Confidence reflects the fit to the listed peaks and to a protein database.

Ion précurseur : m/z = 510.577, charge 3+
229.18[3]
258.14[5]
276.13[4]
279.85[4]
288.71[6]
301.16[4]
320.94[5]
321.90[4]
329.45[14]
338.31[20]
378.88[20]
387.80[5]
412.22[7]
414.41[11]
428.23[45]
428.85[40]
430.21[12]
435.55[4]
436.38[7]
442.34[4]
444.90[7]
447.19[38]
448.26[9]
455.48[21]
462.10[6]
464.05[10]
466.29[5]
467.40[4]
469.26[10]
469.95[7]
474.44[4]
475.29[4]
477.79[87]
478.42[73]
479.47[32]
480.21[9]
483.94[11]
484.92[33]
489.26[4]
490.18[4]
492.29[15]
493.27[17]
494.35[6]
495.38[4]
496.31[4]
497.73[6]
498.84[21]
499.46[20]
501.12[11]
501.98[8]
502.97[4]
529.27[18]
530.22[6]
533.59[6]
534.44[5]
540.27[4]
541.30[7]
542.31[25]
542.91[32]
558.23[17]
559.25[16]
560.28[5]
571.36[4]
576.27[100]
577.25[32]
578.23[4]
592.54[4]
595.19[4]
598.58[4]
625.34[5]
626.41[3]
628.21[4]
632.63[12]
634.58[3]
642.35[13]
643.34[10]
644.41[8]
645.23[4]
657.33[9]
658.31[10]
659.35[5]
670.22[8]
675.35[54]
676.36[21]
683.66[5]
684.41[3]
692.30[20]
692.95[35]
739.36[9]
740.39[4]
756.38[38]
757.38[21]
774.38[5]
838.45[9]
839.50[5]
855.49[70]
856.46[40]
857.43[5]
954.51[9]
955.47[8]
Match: LGEDNINVVEGNEQ
Estimated confidence: 0.99
Elemental formula: C62H100N18O27 | Monoisotopic mass: 1528.7005 Da | Explained intensity: 52% | Bond coverage: 8 of 13 | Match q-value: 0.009 | Order not fixed by the main ion series: L1-N5, G11-N12
Identified fragments:
- y2 +EQ, 276.13
- y4 +GN, 447.19
- y5 +E, 576.27
- y6 +V, 675.35
- y7 +V, 774.38
- b5, 529.27
- b6 +I, 642.35
- b7 +N, 756.38
- b7^2, 378.88
- b8 +V, 855.49
- b8^2, 428.23
- b9 +V, 954.51
- b9^2, 477.79
- b10^2 +E, 542.31
- b13^2 +GNE, 692.30
- y2-H2O, 258.14
- y4-NH3, 430.21
- y5-H2O, 558.23
- y6-H2O, 657.33
- y6-NH3, 658.31
- b6-NH3, 625.34
- b7-NH3, 739.36
- b8-NH3, 838.45
- y4 13C, 448.26
- b5 13C, 530.22
- y5 13C, 577.25
- y6-NH3 13C, 659.35
- y6 13C, 676.36
- b7-NH3 13C, 740.39
- b7 13C, 757.38
- b8-NH3 13C, 839.50
- b8 13C, 856.46

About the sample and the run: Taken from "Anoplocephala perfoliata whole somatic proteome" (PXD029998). This one is from Anoplocephala perfoliata. Experimental condition: material: whole adult worms, somatic protein; extract: soluble cytosolic protein (100,000 g supernatant). enzyme=trypsin. The mass spectrometer used for acquisition was Orbitrap Fusion. Fragment tolerance: 0.5 m/z.